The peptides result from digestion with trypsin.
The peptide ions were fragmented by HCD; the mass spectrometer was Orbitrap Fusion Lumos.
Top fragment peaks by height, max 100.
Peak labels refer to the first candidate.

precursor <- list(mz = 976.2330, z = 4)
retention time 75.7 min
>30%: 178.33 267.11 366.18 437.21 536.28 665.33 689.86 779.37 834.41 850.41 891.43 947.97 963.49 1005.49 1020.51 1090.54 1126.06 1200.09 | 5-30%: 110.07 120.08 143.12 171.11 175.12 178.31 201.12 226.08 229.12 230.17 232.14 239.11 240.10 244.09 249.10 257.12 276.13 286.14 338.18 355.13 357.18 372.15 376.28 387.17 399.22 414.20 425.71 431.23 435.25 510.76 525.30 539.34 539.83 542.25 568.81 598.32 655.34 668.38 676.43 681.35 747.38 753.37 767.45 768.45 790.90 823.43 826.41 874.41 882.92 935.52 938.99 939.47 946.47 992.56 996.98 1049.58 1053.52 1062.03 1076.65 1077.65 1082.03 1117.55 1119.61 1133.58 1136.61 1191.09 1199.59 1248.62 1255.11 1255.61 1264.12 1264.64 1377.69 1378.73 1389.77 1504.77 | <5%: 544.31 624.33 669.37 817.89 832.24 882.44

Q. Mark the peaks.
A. y1 at 175.12; y2 at 232.14; y4 at 676.43; y9 at 1049.58; y9++ at 525.30; y10 at 1136.61; y10++ at 568.81; y12 at 1378.73; y12++ at 689.86; y13++ at 747.38; y14++ at 790.90; y15++ at 834.41; y16++ at 891.43; y17++ at 947.97; y18++ at 1005.49; y19++ at 1062.03; y20++ at 1090.54; y21++ at 1126.06; y22++ at 1199.59; b2 at 267.11; b3 at 366.18; b4 at 437.21; b5 at 536.28; b6 at 665.33; b7 at 779.37; b8 at 850.41; b8++ at 425.71; b9 at 963.49; b10 at 1020.51; b10++ at 510.76; b12 at 1248.62; b15++ at 826.41; y11-NH3++ at 624.33; y12-NH3++ at 681.35; y16-NH3++ at 882.92; y17-NH3++ at 939.47; y18-NH3++ at 996.98; y19-NH3++ at 1053.52; y20-NH3++ at 1082.03; y21-NH3++ at 1117.55; y22-NH3++ at 1191.09; y23-NH3++ at 1255.11; b2-H2O at 249.10; b15-NH3++ at 817.89; a2 at 239.11; a3 at 338.18; int VA-CO at 143.12; int VA at 171.11; int VE-CO at 201.12; int EN-H2O at 226.08; int VE at 229.12; int EN at 244.09; int QQ at 257.12; int QF at 276.13; int GLD at 286.14; int LDQ at 357.18; int DQQ at 372.15; int VAVE at 399.22; int AVEN at 414.20; imm H at 110.07; imm F at 120.08; whole tag at 230.17; y22++ iso1 at 1200.09; y23-NH3++ iso1 at 1255.61

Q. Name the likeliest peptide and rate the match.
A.
* (+42.01)-SHVAVENALGLDQQFAGLDLNSSDNQSGGSTASK(+229.16)GR (confident, 99%)

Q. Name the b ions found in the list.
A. b2, b3, b4, b5, b6, b7, b8, b9, b10, b12 and b15.

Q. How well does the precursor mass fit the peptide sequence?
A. A theoretical m/z of 976.2333 puts the error at -0.3 ppm.

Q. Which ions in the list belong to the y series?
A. y1, y2, y4, y9, y10, y12, y13, y14, y15, y16, y17, y18, y19, y20, y21 and y22.